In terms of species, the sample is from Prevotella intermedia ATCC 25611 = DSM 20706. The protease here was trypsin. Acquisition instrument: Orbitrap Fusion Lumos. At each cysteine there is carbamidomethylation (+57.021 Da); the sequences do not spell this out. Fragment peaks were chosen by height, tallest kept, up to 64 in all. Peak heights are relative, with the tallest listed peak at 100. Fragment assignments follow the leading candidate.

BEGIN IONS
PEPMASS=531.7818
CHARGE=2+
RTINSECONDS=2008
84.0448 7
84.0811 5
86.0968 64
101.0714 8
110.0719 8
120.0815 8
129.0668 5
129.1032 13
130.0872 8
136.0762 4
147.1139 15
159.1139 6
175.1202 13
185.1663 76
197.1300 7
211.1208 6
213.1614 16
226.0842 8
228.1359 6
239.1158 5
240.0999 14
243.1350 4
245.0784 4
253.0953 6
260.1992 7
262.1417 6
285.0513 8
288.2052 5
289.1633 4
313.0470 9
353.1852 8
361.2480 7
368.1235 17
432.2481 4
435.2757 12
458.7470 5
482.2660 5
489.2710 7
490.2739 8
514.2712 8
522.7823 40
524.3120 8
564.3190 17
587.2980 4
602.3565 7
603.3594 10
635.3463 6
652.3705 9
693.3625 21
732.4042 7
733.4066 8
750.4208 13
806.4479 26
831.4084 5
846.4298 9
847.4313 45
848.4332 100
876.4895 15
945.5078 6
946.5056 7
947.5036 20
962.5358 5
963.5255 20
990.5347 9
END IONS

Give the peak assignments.
175.1202 y1 +R
288.2052 y2 +I
435.2757 y3 +F
564.3190 y4 +E
693.3625 y5 +E
806.4479 y6 +L
458.7470 y7-H2O++
239.1158 b2-H2O
240.0999 b2-NH3
353.1852 b3-NH3
101.0714 a1
522.7823 p-H2O++
84.0448 immonium E-H2O
86.0968 immonium L/I
120.0815 immonium F

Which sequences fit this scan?
QQLEEFIR
Estimated confidence: secure

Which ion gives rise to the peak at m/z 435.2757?
That peak, m/z 435.2757, is y3: the last 3 residues (FIR), charge 1+.